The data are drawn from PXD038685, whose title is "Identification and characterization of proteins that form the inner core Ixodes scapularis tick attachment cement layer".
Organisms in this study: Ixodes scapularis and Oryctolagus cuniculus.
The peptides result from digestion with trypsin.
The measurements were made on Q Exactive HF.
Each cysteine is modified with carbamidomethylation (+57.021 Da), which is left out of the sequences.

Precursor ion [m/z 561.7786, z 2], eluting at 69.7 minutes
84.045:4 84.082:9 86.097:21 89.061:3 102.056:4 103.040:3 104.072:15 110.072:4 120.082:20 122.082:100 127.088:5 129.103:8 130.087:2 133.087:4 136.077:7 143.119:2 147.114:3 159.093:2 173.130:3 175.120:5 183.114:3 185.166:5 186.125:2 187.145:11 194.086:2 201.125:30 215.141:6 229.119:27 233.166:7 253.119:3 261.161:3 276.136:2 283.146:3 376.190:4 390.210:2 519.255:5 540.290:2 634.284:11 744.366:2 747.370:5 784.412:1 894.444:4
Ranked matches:
1. VEFLDETNR | near certain, 99%
Formula: C48H75N13O18; Precursor error: +6.5 ppm; Matched intensity: 39%; Backbone bonds with an ion: 6 of 8; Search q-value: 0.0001; Protein match: Small ribosomal subunit protein eS28 (A0A4D5RWU7); Residues: 32-40; Residues the ladder does not order: V1-E2, T7-N8
Peak assignments:
  175.120 y1
  390.210 y3
  519.255 y4
  634.284 y5
  747.370 y6
  894.444 y7
  229.119 b2
  376.190 b3
  201.125 a2
  84.045 imm E-H2O
  86.097 imm L/I
  102.056 imm E
  120.082 imm F